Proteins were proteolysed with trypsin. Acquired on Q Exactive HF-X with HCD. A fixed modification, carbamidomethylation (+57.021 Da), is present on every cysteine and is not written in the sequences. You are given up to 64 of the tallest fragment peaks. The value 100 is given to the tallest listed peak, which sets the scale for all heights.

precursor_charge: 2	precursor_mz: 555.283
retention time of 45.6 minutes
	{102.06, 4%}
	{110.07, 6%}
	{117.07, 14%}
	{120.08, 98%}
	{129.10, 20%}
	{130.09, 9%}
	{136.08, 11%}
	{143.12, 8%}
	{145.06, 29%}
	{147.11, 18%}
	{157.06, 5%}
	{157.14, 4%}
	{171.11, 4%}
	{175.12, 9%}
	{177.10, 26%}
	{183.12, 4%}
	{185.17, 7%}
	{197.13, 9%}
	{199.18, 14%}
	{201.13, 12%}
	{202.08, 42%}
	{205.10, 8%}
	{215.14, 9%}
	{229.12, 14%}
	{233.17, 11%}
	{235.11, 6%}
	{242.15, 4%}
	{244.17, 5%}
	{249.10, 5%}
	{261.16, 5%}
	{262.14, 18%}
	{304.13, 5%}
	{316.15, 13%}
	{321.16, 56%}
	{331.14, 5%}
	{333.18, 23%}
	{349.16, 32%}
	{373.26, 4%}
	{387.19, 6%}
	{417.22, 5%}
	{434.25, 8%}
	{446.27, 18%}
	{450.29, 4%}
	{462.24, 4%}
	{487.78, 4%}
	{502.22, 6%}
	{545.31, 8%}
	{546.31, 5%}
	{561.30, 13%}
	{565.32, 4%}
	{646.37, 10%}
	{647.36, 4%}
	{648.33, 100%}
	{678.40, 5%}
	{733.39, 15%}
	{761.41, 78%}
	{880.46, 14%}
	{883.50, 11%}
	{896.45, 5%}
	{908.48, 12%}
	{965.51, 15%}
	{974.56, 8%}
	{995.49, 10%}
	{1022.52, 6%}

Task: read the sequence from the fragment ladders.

The precursor ion at m/z 555.283 carries charge 2+, so its neutral mass is 1108.551 Da.

The y series is read from the C-terminus and starts from water plus a proton (19.018):
y1 147.11: +128.09 = K
y2 262.14: +115.03 = D
y3 333.18: +71.04 = A
y4 446.27: +113.09 = L/I
y5 561.30: +115.03 = D
y6 648.33: +87.03 = S
y7 761.41: +113.08 = L/I
y8 908.48: +147.07 = F
y9 965.51: +57.03 = G
y10 1022.52: +57.01 = G
Interval from the last y ion to the full peptide (MH+): 87.04 = S

b series, N-terminal end first, starting from the mass of a proton (1.007):
b2 145.06: +144.05 = possibly G + S
b3 202.08: +57.02 = G
b4 349.16: +147.08 = F
b5 462.24: +113.08 = L/I

Peptide: SGGFISDIADK | calculated mass: 1108.540 Da. The masses do not tell L from I, so that choice is not read from the ladders.

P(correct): 0.99
Marked peaks:
m/z 117.07: a2
m/z 120.08: Imm-F
m/z 129.10: y1-H2O
m/z 130.09: y1-NH3
m/z 145.06: b2
m/z 147.11: y1
m/z 177.10: internal GF-CO
m/z 183.12: internal IS-H2O
m/z 201.13: internal IS
m/z 202.08: b3
m/z 205.10: internal GF
m/z 229.12: internal DI
m/z 233.17: internal FI-CO
m/z 261.16: internal FI
m/z 262.14: y2
m/z 316.15: y3-NH3
m/z 321.16: a4
m/z 331.14: b4-H2O
m/z 333.18: y3
m/z 349.16: b4
m/z 387.19: internal SDIA
m/z 434.25: a5
m/z 446.27: y4
m/z 462.24: b5
m/z 561.30: y5
m/z 648.33: y6
m/z 761.41: y7
m/z 908.48: y8
m/z 965.51: y9
m/z 1022.52: y10